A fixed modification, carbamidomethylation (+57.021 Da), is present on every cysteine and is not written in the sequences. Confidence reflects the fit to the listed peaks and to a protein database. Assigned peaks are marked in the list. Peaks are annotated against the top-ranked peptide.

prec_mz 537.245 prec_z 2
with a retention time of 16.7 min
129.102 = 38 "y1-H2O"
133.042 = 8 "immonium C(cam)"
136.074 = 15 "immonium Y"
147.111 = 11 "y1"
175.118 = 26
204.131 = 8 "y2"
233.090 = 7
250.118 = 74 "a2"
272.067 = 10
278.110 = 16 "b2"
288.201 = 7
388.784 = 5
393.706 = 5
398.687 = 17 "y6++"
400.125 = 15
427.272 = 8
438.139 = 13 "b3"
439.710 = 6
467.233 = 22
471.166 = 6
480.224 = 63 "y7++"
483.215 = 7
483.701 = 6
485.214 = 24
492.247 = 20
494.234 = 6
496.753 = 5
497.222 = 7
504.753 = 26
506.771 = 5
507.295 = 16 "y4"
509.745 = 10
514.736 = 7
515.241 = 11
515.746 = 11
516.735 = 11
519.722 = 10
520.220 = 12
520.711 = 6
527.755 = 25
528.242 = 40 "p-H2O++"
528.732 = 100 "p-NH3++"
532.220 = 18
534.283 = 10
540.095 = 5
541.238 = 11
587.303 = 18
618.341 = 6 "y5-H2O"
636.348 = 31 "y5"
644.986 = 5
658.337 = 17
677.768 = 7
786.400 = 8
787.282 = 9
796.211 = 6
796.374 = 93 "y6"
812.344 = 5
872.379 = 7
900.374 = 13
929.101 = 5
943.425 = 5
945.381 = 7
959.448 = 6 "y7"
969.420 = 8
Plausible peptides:
* NYCEFRGK, 98%
Mods: only the fixed ones | Matched intensity: 53% | Residues the ladder does not order: F5-R6

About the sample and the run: Sample details: run type: standard. The spectra were recorded with HCD fragmentation. These are synthetic peptides, not a digest.